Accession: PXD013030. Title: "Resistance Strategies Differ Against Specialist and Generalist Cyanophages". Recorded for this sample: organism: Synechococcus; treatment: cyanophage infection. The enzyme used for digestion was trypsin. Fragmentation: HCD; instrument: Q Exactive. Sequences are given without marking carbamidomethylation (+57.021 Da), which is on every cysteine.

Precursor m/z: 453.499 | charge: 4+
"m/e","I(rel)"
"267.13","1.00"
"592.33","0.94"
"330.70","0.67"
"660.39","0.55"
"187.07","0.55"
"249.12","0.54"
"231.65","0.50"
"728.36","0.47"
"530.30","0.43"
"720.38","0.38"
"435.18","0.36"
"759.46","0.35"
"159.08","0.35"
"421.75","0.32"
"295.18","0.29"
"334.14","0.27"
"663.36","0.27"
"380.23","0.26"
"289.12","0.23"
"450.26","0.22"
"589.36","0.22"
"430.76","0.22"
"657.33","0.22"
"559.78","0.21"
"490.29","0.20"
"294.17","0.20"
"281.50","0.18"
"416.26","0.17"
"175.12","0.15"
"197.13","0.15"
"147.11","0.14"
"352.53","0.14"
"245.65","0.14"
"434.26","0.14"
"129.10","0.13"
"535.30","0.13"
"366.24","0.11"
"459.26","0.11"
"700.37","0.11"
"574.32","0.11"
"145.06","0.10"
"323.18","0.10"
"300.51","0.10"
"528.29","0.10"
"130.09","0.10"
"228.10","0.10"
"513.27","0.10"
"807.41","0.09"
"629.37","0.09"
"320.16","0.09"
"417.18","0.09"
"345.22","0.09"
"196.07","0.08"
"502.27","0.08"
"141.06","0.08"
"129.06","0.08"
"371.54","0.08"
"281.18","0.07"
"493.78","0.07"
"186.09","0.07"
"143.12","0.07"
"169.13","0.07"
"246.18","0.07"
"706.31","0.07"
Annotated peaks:
* 147.11 = y(1)
* 246.18 = y(2)
* 434.26 = y(4)
* 535.30 = y(5)
* 592.33 = y(6)
* 663.36 = y(7)
* 720.38 = y(8)
* 807.41 = y(9)
* 294.17 = b(2)
* 490.29 = b(4)
* 245.65 = b(4)^2
* 589.36 = b(5)
* 295.18 = b(5)^2
* 660.39 = b(6)
* 330.70 = b(6)^2
* 759.46 = b(7)
* 380.23 = b(7)^2
* 430.76 = b(8)^2
* 459.26 = b(9)^2
* 129.10 = y(1)-18
* 130.09 = y(1)-17
* 574.32 = y(6)-18
* 323.18 = y(7)-18^2
* 421.75 = b(8)-18^2
* 450.26 = b(9)-18^2
* 493.78 = b(10)-18^2
* 129.06 = internal-GA
* 141.06 = internal-TG-18
* 145.06 = internal-GS
* 159.08 = internal-TG
* 169.13 = internal-PV-28
* 186.09 = internal-GAG
* 197.13 = internal-PV
Matches: {"RHPVVAVTGSSGAGTSTVK": "99%"}
Molecular formula: C76H131N25O26; Calculated mass: 1809.9697 Da; Explained intensity: 52%; Bond coverage: 15 of 18; Neutral mass: 1809.967 Da